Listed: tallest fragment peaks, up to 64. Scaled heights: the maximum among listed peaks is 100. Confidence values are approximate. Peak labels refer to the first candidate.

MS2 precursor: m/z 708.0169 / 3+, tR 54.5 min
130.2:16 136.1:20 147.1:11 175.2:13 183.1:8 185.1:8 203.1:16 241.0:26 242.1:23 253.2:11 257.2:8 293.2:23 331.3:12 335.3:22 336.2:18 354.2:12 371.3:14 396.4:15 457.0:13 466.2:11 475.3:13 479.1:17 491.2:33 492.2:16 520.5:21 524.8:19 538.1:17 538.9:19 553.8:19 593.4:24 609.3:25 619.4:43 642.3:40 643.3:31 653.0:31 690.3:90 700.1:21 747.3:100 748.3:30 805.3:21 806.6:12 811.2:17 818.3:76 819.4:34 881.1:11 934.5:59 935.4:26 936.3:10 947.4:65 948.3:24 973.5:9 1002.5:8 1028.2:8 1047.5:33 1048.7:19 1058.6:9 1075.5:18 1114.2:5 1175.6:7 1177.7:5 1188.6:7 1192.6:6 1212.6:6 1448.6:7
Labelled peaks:
- 175.2: y_1
- 491.2: y_4
- 619.4: y_5
- 690.3: y_6
- 747.3: y_7
- 818.3: y_8
- 947.4: y_9
- 1075.5: y_10
- 538.1: y_10(2+)
- 1188.6: y_11
- 642.3: b_5
- 805.3: b_6
- 934.5: b_7
- 1047.5: b_8
- 524.8: b_8(2+)
- 1175.6: b_9
- 653.0: b_10(2+)
- 136.1: immonium Y
- 748.3: y_7 M+1
- 819.4: y_8 M+1
- 935.4: b_7 M+1
- 948.3: y_9 M+1
- 1048.7: b_8 M+1
Candidate peptides:
#1 K(cam)TQNIYELQEAGAQGVC(cam)R | toss-up, 50%
#2 (cam)-KTQNIYELQEAGAQGVC(cam)R | long shot, 20%
The site of the modification is ambiguous.

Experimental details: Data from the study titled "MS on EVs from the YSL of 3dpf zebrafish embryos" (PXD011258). Sample source (organism): Danio rerio. Experimental condition: material: extracellular vesicles. Proteins were subjected to digestion with trypsin. Instrument: LTQ Orbitrap, HCD. Fragments were measured at unit resolution, so match them within 0.5 m/z.